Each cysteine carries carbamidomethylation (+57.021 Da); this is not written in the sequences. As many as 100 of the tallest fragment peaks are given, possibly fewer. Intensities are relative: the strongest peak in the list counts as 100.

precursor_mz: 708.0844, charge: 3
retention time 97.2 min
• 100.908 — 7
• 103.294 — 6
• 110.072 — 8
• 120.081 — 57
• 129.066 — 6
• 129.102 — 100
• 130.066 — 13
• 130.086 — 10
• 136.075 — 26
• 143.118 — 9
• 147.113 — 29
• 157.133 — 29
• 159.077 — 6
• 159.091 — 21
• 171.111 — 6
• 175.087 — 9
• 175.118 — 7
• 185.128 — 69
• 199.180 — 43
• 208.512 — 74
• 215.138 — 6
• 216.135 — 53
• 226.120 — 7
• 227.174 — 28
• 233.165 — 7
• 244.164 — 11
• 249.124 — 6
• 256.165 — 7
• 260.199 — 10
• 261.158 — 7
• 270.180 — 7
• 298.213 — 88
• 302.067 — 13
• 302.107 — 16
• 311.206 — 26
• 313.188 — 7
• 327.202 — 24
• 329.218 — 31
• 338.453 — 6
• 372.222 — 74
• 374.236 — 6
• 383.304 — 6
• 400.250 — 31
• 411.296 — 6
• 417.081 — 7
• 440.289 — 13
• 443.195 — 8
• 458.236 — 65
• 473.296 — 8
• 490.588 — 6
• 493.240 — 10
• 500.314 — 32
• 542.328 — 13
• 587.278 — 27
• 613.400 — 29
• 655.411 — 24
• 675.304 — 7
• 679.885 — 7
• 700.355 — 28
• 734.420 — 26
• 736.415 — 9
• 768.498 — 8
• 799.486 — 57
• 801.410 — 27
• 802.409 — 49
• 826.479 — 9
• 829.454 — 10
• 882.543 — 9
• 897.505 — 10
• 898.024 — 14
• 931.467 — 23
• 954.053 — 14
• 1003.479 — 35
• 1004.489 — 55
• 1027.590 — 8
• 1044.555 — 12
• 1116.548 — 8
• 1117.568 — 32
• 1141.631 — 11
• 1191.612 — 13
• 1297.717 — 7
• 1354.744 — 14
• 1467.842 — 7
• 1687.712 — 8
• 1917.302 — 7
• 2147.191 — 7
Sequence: SKLAAAILGGVDNIWIKPGAK
Conf.: 99%
Modified residues: none; Theoretical neutral mass: 2121.2310 Da; Intensity explained: 43%; Backbone bonds with an ion: 15 of 20; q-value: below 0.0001; Observed mass: 2121.231 Da
Annotation:
129.102  y1-H2O
130.086  y1-NH3
147.113  y1
159.091  immonium W
216.135  b2
256.165  internal-LAA
298.213  internal-AIL
311.206  b3-H2O
327.202  internal-LAAA
329.218  b3
372.222  y4
400.250  b4
500.314  y5
542.328  b6
613.400  y6
655.411  b7
734.420  y14(2+)
768.498  b8
799.486  y7
826.479  y16(2+)
882.543  b10
897.505  y18(2+)
954.053  y19(2+)
1141.631  y10
1297.717  y12
1354.744  y13
1467.842  y14

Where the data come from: The sample under study is from Arabidopsis thaliana. Conditions of this sample: strain: Columbia-0; genotype: wild type. Protease used: trypsin. Instrument = Q Exactive HF; fragmentation = HCD.